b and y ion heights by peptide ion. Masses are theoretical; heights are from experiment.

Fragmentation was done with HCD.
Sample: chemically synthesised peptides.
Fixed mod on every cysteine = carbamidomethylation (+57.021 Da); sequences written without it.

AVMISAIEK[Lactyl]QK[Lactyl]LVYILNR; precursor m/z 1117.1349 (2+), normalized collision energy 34
1819.032 [43] y14
1732.000 [27] y13
1660.963 [51] y12
1547.879 [100] y11
1418.837 [63] y10
1218.720 [67] y9
1143.608 [8] b10
1090.662 [37] y8
890.546 [40] y7
777.462 [49] y6
678.393 [91] y5
573.307 [25] b6
515.330 [59] y4
502.269 [10] b5
402.246 [58] y3
302.153 [45] b3
289.162 [23] y2
175.119 [36] y1
171.113 [37] b2

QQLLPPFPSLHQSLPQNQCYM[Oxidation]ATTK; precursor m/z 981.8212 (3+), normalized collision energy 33
483.293 [24] b4
370.208 [100] b3
349.208 [38] y3
257.124 [83] b2
147.113 [46] y1

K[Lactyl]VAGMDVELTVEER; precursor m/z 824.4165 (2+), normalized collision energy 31
1473.714 [5] b13
1447.710 [6] y13
1348.641 [91] y12
1277.604 [38] y11
1220.583 [14] y10
1215.629 [2] b11
1116.561 [4] b10
1089.542 [19] y9
974.515 [34] y8
902.429 [3] b8
875.447 [27] y7
746.404 [17] y6
724.359 [24] y13^2
633.320 [1] y5
608.318 [18] b11^2
559.291 [10] b5
487.761 [3] y8^2
371.229 [53] b3
304.162 [29] y2
300.192 [69] b2
175.119 [100] y1

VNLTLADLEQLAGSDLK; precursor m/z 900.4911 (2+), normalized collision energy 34
1473.780 [22] y14
1372.732 [33] y13
1259.648 [65] y12
1188.611 [43] y11
1073.584 [25] y10
960.500 [28] y9
831.457 [14] y8
703.398 [27] y7
612.372 [4] b6
590.314 [44] y6
541.334 [5] b5
519.277 [36] y5
462.256 [10] y4
428.250 [18] b4
375.224 [10] y3
327.203 [24] b3
260.197 [20] y2
214.119 [100] b2
147.113 [17] y1

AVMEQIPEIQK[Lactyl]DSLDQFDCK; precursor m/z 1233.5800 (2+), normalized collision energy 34
559.254 [83] b5
431.196 [65] b4
302.153 [67] b3
171.113 [100] b2
147.113 [91] y1

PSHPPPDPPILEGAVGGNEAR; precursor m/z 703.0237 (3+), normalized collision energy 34
1185.622 [8] y12
1148.610 [9] b11
1072.538 [41] y11
1035.526 [22] b10
959.454 [57] y10
844.934 [5] y17^2
830.411 [83] y9
825.389 [39] b8
773.390 [20] y8
728.336 [53] b7
702.353 [96] y7
690.367 [16] y14^2
667.841 [9] b13^2
639.330 [7] b12^2
603.284 [100] y6
574.809 [8] b11^2
546.263 [20] y5
518.267 [12] b10^2
480.231 [5] y10^2
461.725 [50] b9^2
419.204 [8] b4
413.198 [25] b8^2
364.672 [5] b7^2
322.151 [5] b3
246.156 [23] y2
185.092 [5] b2
175.119 [68] y1

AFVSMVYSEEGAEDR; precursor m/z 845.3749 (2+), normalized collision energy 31
1471.637 [4] y13
1372.568 [39] y12
1285.536 [11] y11
1154.496 [57] y10
1143.503 [1] b10
1055.428 [100] y9
892.364 [42] y8
885.417 [1] b8
809.856 [1] y14^2
805.332 [14] y7
798.385 [3] b7
676.290 [14] y6
635.322 [4] b6
547.247 [13] y5
536.254 [18] b5
290.146 [12] y2
219.113 [56] b2
175.119 [45] y1

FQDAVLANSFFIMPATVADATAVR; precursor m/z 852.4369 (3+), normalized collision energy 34
1462.772 [3] y14
1315.704 [7] y13
1240.600 [4] b11
1204.618 [4] y23^2
1202.620 [17] y12
1093.531 [6] b10
1071.579 [100] y11
974.527 [13] y10
946.463 [6] b9
903.489 [16] y9
859.431 [1] b8
802.442 [11] y8
745.388 [4] b7
703.373 [23] y7
674.351 [5] b6
632.336 [10] y6
601.814 [2] y12^2
561.267 [6] b5
536.293 [4] y11^2
517.309 [22] y5
462.198 [5] b4
446.272 [3] y4
391.161 [6] b3
345.224 [2] y3
276.134 [7] b2
274.187 [1] y2
175.119 [9] y1

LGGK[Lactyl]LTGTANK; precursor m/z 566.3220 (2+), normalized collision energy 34
1018.553 [70] y10
961.531 [27] y9
904.510 [8] y8
704.394 [100] y7
642.382 [1] b6
591.310 [94] y6
541.334 [6] b5
509.780 [2] y10^2
490.262 [42] y5
452.759 [7] y8^2
433.241 [11] y4
428.250 [32] b4
332.193 [16] y3
261.156 [32] y2
228.134 [6] b3
171.113 [24] b2
147.113 [20] y1

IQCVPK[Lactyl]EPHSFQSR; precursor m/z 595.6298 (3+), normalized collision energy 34
1284.633 [49] y10
1187.580 [10] y9
987.464 [24] y8
858.422 [87] y7
761.369 [7] y6
692.354 [7] y11^2
642.820 [100] y10^2
624.310 [18] y5
594.294 [7] y9^2
537.278 [4] y4
429.714 [11] y7^2
390.210 [3] y3
381.188 [4] y6^2
262.151 [2] y2
242.150 [39] b2
175.119 [23] y1